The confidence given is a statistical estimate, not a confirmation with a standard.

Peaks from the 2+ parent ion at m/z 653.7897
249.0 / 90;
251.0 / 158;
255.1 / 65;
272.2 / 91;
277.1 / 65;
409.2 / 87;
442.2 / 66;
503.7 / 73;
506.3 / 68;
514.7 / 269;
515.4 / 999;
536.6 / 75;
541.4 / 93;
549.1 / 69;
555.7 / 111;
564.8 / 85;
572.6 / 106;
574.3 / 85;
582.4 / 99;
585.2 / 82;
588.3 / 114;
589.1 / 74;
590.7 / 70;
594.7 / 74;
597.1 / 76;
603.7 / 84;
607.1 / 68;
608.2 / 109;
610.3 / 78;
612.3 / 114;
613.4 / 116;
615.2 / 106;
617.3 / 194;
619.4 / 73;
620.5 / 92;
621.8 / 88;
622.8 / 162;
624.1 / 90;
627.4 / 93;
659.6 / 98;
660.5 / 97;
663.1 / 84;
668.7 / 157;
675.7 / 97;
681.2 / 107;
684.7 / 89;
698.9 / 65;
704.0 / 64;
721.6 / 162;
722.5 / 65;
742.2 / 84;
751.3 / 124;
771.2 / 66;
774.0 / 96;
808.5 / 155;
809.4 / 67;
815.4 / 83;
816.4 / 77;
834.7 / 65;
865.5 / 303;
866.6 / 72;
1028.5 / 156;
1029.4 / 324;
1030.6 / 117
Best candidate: DYYGGGGYRGEI (prob. 0.99)
Modified residues: none
Elemental formula: C58H79N15O20
Calculated mass: 1305.5626 Da
Mass error: +1.7 ppm
Matched intensity: 24%
Order taken from the database: D1-Y3, G7-I12
Explained peaks:
249.0 / 90 (?);
251.0 / 158 (a2);
255.1 / 65 (?);
272.2 / 91 (?);
277.1 / 65 (?);
409.2 / 87 (?);
442.2 / 66 (b3);
503.7 / 73 (?);
506.3 / 68 (?);
514.7 / 269 (?);
515.4 / 999 (?);
536.6 / 75 (?);
541.4 / 93 (?);
549.1 / 69 (?);
555.7 / 111 (?);
564.8 / 85 (?);
572.6 / 106 (?);
574.3 / 85 (?);
582.4 / 99 (?);
585.2 / 82 (?);
588.3 / 114 (?);
589.1 / 74 (?);
590.7 / 70 (?);
594.7 / 74 (?);
597.1 / 76 (?);
603.7 / 84 (?);
607.1 / 68 (?);
608.2 / 109 (?);
610.3 / 78 (?);
612.3 / 114 (?);
613.4 / 116 (b6);
615.2 / 106 (?);
617.3 / 194 (?);
619.4 / 73 (y5-18);
620.5 / 92 (?);
621.8 / 88 (?);
622.8 / 162 (?);
624.1 / 90 (?);
627.4 / 93 (?);
659.6 / 98 (?);
660.5 / 97 (?);
663.1 / 84 (?);
668.7 / 157 (?);
675.7 / 97 (?);
681.2 / 107 (?);
684.7 / 89 (?);
698.9 / 65 (?);
704.0 / 64 (?);
721.6 / 162 (?);
722.5 / 65 (?);
742.2 / 84 (?);
751.3 / 124 (y7);
771.2 / 66 (?);
774.0 / 96 (?);
808.5 / 155 (y8);
809.4 / 67 (y8 isotope);
815.4 / 83 (b8-18);
816.4 / 77 (?);
834.7 / 65 (?);
865.5 / 303 (y9);
866.6 / 72 (y9 isotope);
1028.5 / 156 (y10 or b10-18);
1029.4 / 324 (b10-17);
1030.6 / 117 (b10-17 isotope)

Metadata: Species in the dataset: Triticum aestivum and [Pennisetum] glaucum subsp. monodii. Recorded for this sample: extract: total protein, SDS-PAGE pre-fractionated, in-gel tryptic digest. Peptides were produced with trypsin as the protease. The spectra come from LTQ Orbitrap Elite, and fragmentation was by CID. MS2 resolution: low (0.5 m/z tolerance).